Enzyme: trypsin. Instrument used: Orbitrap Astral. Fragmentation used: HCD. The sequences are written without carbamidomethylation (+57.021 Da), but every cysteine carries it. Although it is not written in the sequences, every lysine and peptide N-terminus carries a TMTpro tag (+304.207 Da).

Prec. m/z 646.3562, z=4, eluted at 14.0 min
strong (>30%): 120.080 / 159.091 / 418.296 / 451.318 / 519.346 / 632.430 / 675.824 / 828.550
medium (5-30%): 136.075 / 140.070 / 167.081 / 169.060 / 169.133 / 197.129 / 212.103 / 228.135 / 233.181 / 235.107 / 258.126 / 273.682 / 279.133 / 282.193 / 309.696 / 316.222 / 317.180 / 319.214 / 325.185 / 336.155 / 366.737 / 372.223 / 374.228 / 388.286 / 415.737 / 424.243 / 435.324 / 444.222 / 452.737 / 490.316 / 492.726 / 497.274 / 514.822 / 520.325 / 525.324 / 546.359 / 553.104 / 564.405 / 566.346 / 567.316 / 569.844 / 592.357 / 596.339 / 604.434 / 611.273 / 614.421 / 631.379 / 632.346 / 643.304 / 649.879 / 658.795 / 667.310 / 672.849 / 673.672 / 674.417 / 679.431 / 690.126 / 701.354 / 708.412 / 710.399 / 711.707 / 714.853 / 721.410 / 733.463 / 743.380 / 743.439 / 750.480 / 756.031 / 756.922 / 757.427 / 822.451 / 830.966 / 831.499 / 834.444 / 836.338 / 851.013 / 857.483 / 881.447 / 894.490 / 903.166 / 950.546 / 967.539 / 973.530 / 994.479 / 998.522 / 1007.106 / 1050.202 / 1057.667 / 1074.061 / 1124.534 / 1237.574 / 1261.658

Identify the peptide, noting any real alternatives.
{"IQQCCENILLNAAWLK": "99%"}

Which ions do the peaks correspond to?
W immonium at 159.091 | b1 at 418.296 | y1 at 451.318 | b2 at 546.359 | y2 at 564.405 | b3 at 674.417 | y3-17 at 733.463 | y3 at 750.480 | b4 at 834.444 | b5 at 994.479 | y15-18(2+) at 1074.061 | b7 at 1237.574

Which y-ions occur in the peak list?
y1, y2 and y3.

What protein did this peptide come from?
Puromycin-sensitive aminopeptidase (NPEPPS, P55786), residues 884 to 899.

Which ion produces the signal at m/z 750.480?
At m/z 750.480: y3, corresponding to the last 3 residues (WLK), charge 1+.

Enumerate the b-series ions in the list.
b1, b2, b3, b4, b5 and b7.